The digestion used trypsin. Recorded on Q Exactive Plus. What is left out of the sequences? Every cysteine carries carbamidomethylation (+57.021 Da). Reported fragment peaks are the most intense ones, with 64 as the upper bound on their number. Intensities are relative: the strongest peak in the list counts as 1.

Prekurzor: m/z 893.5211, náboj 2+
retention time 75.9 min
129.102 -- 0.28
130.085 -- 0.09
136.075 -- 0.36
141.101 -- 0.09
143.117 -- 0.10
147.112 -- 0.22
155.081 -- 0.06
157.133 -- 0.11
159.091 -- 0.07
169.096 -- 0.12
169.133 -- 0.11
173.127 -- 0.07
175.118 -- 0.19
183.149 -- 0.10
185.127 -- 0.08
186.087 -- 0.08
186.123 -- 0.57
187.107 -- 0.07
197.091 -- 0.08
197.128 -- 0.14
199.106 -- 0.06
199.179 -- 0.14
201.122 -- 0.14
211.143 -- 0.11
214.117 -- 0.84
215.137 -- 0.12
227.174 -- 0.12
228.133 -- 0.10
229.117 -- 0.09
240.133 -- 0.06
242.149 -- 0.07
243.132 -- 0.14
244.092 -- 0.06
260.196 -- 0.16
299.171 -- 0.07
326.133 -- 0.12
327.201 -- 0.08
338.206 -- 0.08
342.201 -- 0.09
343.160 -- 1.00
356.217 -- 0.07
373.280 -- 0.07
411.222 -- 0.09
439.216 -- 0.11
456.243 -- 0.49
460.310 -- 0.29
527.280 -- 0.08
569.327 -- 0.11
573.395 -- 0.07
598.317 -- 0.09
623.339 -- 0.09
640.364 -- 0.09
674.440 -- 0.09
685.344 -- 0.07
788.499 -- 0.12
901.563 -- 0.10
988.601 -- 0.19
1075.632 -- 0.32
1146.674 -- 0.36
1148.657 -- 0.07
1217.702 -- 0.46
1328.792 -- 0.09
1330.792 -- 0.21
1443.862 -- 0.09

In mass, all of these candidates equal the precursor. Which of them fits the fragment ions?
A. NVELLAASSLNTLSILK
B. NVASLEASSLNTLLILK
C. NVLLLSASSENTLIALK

Which one? A, NVELLAASSLNTLSILK. Matched b and y ions by option: 18 for A, 5 for B and 4 for C.

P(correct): 99%
Assigned peaks: 343.160 (b3), 214.117 (b2), 186.123 (a2), 456.243 (b4), 1217.702 (y12), 1146.674 (y11), 1075.632 (y10), 460.310 (y4), 129.102 (y1-H2O), 147.112 (y1), 1330.792 (y13), 988.601 (y9), 260.196 (y2), 197.128 (int TL-H2O), 201.122 (int SL), 199.179 (int LL-CO), 243.132 (int EL), 215.137 (int TL), 326.133 (b3-NH3), 227.174 (int LL), 439.216 (b4-NH3), 569.327 (b5), 157.133 (int LA-CO), 228.133 (int LN), 901.563 (y8), 130.085 (y1-NH3), 342.201 (int VEL), 1443.862 (y14), 229.117 (int VE), 674.440 (y6), 623.339 (b6-NH3), 640.364 (b6), 197.091 (b2-NH3), 338.206 (int ELL-H2O), 185.127 (int LA), 356.217 (int ELL), 173.127 (int SL-CO), 573.395 (y5), 373.280 (y3)